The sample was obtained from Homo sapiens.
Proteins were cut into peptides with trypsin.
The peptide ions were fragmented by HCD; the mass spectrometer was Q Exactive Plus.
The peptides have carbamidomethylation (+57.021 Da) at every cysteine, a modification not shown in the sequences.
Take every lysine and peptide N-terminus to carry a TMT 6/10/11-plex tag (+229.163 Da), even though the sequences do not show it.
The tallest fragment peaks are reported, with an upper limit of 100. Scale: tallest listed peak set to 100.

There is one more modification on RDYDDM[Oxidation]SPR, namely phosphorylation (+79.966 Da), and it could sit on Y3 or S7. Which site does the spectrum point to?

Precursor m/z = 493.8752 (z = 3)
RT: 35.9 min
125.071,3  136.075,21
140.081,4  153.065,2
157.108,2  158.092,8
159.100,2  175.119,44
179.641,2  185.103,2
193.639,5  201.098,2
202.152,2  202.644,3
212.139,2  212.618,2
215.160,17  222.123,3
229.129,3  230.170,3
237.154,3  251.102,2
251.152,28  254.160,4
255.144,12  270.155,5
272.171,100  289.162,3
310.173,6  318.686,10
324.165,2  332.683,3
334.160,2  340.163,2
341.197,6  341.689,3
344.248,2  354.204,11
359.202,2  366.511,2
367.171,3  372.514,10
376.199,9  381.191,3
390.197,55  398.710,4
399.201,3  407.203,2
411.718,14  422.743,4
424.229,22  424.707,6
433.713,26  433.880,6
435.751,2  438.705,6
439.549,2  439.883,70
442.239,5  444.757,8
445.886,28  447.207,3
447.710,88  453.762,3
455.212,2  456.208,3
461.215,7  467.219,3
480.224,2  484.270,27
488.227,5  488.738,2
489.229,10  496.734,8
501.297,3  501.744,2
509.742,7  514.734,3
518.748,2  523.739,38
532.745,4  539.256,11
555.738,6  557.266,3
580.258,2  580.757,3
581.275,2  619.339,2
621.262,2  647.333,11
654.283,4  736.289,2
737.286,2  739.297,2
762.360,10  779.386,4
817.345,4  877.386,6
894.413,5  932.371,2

It is S7, and not Y3, that fits b4++ at 390.197, b5++ at 447.710 and b5 at 894.413. Result: site S7, RDYDDM[Oxidation]S[Phospho]PR.

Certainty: 99%
Ion assignments:
  175.119 y1
  272.171 y2
  193.639 b1++
  501.297 b2
  251.152 b2++
  332.683 b3++
  779.386 b4
  390.197 b4++
  894.413 b5
  447.710 b5++
  157.108 y1-H2O
  158.092 y1-NH3
  254.160 y2-H2O
  255.144 y2-NH3
  488.227 y4-H3PO4
  484.270 b2-NH3
  647.333 b3-NH3
  762.360 b4-NH3
  381.191 b4-H2O++
  877.386 b5-NH3
  438.705 b5-H2O++
  555.738 b7-H3PO4++
  461.215 precursor-H3PO4+++
  136.075 imm. Y
  230.170 intact tag